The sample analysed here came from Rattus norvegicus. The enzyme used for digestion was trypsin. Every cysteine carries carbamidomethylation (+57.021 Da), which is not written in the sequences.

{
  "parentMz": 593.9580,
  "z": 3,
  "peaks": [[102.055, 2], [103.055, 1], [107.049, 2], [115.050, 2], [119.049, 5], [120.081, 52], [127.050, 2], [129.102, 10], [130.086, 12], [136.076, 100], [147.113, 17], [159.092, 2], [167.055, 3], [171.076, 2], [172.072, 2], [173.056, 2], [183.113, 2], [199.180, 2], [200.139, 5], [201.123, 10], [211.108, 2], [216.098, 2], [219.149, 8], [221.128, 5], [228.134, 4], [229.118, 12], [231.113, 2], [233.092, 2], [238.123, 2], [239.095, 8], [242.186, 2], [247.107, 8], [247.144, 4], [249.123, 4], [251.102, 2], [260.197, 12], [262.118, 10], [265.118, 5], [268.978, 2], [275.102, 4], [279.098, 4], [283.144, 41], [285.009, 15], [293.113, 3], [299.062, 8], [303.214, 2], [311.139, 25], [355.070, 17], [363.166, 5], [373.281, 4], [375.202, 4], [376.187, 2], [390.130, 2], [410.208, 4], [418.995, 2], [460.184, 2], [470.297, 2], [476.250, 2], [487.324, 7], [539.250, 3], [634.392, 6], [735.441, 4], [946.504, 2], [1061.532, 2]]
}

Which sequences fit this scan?
YFVEYDGGNTFNILK (prob. 99%)

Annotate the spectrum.
102.055 → immonium E
115.050 → int. GG
120.081 → immonium F
129.102 → y(1)-H2O
130.086 → y(1)-NH3
136.076 → immonium Y
147.113 → y(1)
172.072 → int. GN
173.056 → int. DG
200.139 → int. NI-CO
201.123 → int. VE-CO
211.108 → int. VE-H2O
216.098 → int. NT
219.149 → int. FV-CO
221.128 → int. TF-CO
228.134 → int. NI
229.118 → int. VE
231.113 → int. TF-H2O
242.186 → y(2)-H2O
247.144 → int. FV
249.123 → int. TF
251.102 → int. YD-CO
260.197 → y(2)
262.118 → int. FN
265.118 → int. EY-CO
275.102 → int. EY-H2O
279.098 → int. YD
283.144 → a(2)
293.113 → int. EY
311.139 → b(2)
363.166 → int. NTF
373.281 → y(3)
375.202 → int. FNI
376.187 → int. FVE
410.208 → b(3)
470.297 → y(4)-NH3
476.250 → int. TFNI
487.324 → y(4)
539.250 → b(4)
634.392 → y(5)
735.441 → y(6)
946.504 → y(9)-NH3
1061.532 → y(10)-NH3

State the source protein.
Lipocalin/cytosolic fatty-acid binding domain-containing protein (LOC120102889, A0A8I6A7F8), residues 99 to 113 (other genes whose proteins hold it: 2).